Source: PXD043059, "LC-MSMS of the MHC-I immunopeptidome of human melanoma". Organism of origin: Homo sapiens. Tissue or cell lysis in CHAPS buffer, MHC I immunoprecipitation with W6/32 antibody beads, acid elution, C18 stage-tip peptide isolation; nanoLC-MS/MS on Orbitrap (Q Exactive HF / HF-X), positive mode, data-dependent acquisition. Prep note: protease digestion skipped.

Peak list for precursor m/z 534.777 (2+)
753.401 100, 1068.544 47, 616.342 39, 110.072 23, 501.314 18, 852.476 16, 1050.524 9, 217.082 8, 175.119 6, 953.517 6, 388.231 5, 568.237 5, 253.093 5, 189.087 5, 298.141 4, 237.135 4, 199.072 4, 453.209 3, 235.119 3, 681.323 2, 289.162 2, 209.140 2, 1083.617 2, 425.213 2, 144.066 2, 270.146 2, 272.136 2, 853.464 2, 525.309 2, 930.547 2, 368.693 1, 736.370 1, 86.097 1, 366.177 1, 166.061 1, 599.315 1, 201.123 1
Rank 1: SIDHEVVNR (0.40) or SIHDEVVNR (0.35) or something else (0.25)
Annotated peaks (best match): 86.097 L/I immonium; 110.072 H immonium; 175.119 y1; 201.123 b2; 253.093 DH internal; 272.136 y2-17; 289.162 y2; 298.141 b3-18; 366.177 IDH internal; 368.693 y6-17^2; 388.231 y3; 425.213 a4; 453.209 b4; 599.315 y5-17; 616.342 y5; 681.323 b6; 736.370 y6-17; 753.401 y6; 1068.544 parent